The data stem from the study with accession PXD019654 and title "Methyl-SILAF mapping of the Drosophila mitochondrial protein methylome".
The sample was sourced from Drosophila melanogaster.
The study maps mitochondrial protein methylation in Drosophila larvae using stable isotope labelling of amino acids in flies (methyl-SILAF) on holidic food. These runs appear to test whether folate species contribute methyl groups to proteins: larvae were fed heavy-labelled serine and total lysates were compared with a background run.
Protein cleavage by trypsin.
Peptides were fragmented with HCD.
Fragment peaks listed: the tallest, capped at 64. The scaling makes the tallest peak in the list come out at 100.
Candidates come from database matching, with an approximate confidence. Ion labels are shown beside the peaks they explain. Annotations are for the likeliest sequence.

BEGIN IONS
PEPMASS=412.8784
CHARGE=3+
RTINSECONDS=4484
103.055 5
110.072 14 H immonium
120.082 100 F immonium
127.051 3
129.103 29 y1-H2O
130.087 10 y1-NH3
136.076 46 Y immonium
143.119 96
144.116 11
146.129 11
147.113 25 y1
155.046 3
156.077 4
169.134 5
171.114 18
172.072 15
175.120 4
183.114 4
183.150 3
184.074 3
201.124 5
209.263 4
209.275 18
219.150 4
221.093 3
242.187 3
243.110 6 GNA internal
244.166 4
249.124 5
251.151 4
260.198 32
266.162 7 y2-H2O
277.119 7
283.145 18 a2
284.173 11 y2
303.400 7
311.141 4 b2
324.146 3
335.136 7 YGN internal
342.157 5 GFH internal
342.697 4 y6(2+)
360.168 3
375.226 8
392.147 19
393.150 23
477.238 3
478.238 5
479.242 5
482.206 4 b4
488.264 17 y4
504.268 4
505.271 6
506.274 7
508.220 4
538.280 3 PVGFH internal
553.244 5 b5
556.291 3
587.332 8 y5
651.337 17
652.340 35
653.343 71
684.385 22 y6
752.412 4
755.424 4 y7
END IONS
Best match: FYGNAPVGFHK
Confidence in the match: near certain, 99%
PTMs: none
Theoretical neutral mass: 1235.6087 Da
Precursor mass error: +3.7 ppm
Share of listed intensity explained: 41%
Backbone bonds with an ion: 7 of 10
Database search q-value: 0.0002
Protein match: Large ribosomal subunit protein mL46 (mRpL46, Q9W086)
Protein positions: 187-197
Observed mass: 1235.613 Da
Termini: one end was not made by the enzyme
Residues the ladder does not order: F1-Y2, G3-N4, G8-F9